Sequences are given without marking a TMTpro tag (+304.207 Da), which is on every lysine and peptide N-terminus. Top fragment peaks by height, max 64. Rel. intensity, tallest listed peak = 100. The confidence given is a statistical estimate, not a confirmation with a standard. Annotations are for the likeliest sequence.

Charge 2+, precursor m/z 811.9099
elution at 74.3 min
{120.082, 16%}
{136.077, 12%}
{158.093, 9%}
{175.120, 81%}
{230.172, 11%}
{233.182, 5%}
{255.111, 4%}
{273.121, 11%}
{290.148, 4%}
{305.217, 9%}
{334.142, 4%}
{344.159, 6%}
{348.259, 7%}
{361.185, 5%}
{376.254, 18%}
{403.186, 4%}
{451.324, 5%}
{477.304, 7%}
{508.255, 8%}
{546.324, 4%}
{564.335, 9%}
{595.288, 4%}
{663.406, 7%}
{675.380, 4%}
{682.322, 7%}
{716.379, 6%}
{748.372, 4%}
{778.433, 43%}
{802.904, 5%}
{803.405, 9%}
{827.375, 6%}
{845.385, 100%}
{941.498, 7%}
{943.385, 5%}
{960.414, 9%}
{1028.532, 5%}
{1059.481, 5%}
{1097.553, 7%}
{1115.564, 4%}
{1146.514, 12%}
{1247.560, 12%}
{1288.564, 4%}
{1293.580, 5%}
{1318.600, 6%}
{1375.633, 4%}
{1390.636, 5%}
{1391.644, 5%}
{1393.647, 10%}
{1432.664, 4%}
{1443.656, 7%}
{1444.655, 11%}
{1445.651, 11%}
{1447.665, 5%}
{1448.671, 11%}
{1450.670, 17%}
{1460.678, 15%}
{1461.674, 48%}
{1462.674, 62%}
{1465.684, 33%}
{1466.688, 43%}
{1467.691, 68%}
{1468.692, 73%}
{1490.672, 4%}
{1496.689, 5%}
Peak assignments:
- Imm-F, 120.082
- Imm-Y, 136.077
- y1-NH3, 158.093
- y1, 175.120
- y2-NH3, 273.121
- y2, 290.148
- whole tag, 305.217
- int(FAD), 334.142
- y3-NH3, 344.159
- a1, 348.259
- y3, 361.185
- b1, 376.254
- int(TSVD), 403.186
- b2, 477.304
- y4, 508.255
- b3-H2O, 546.324
- b3, 564.335
- y5, 595.288
- b4, 663.406
- y6, 682.322
- b5, 778.433
- precursor-H2O 2+, 802.904
- y7-H2O, 827.375
- y7, 845.385
- b6, 941.498
- y8-NH3, 943.385
- y8, 960.414
- b7, 1028.532
- y9, 1059.481
- b8-H2O, 1097.553
- b8, 1115.564
- y10, 1146.514
- y11, 1247.560
Candidate: ATSVDYSSFADR
Est. probability: 99%
PTMs: only the fixed ones | Molecular formula: C64[13C]7H108N16[15N]2O25 | Calculated mass: 1621.7909 Da | Error: +8.9 ppm | Intensity explained: 47% | Cleavages seen: 11 of 11 | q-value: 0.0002 | Source protein: C2 domain-containing protein 5 (C2cd5, A0A0N4SW93) | Protein positions: 864-875 | Species: Mus musculus | Observed mass: 1621.805 Da

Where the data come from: In terms of species, the sample is from Mus musculus. Sample details: run type: fraction series; material: cerebellum; fraction: 54. The digestion used trypsin. Setup: Orbitrap Exploris 480, HCD.